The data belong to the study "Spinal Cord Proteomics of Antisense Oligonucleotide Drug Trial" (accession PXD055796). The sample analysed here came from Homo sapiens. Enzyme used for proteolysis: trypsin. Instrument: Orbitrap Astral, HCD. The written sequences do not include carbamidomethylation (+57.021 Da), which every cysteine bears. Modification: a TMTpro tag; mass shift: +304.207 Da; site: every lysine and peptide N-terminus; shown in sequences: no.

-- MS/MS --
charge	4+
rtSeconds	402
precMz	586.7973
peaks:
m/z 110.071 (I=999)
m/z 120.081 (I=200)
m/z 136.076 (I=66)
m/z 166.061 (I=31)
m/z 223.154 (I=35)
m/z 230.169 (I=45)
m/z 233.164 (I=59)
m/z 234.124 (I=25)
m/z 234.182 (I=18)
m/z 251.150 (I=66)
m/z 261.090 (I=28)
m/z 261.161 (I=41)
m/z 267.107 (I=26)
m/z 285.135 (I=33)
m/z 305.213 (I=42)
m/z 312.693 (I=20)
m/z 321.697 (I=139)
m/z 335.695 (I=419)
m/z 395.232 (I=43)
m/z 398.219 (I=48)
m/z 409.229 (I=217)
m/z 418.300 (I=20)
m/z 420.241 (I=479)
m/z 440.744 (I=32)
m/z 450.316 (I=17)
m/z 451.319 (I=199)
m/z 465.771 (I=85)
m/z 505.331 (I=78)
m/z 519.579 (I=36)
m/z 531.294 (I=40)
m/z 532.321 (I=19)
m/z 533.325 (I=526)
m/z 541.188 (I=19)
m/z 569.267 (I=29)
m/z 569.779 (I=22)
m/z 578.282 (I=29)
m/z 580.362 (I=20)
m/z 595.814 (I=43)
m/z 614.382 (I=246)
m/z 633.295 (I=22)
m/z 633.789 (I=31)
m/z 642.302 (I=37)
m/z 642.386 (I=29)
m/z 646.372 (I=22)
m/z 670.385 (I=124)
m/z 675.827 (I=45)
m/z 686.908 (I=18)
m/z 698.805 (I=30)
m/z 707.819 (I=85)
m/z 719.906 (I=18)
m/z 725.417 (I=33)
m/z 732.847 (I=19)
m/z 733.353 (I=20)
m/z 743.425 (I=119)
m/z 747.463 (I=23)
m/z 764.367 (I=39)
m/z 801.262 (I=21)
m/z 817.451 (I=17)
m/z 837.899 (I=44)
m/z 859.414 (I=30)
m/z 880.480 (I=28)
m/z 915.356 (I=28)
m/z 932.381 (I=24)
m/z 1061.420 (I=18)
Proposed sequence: DLHFLMECNHEYK [99%]
Chemical formula: C92[13C]14H160N22[15N]4O29S2 | Monoisotopic mass: 2343.1637 Da | Precursor mass error: -1.5 ppm | Intensity explained: 87% | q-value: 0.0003 | Source protein: Sorting nexin-9 (SNX9, Q9Y5X1) | Residues: 485-497 | Organism: Homo sapiens
Fragment ions: 110.071 = imm(H), 120.081 = imm(F), 136.076 = imm(Y), 223.154 = int LH-CO, 233.164 = int FL-CO, 251.150 = int LH, 261.090 = int ME, 261.161 = int FL, 267.107 = int HE, 285.135 = int HF, 305.213 = tag ion, 335.695 = b3 2+, 398.219 = int LHF, 409.229 = b4 2+, 420.241 = b1, 440.744 = y4 2+, 451.319 = y1, 465.771 = b5 2+, 505.331 = a2, 531.294 = b6 2+, 533.325 = b2, 569.267 = y6-NH3 2+, 595.814 = b7 2+, 614.382 = y2, 633.295 = y7-H2O 2+, 633.789 = y7-NH3 2+, 642.302 = y7 2+, 642.386 = a3, 670.385 = b3, 675.827 = b8 2+, 707.819 = y8 2+, 725.417 = y3-H2O, 732.847 = b9 2+, 733.353 = b9 2+ iso1, 743.425 = y3, 764.367 = y9 2+, 817.451 = b4, 837.899 = y10 2+, 880.480 = y4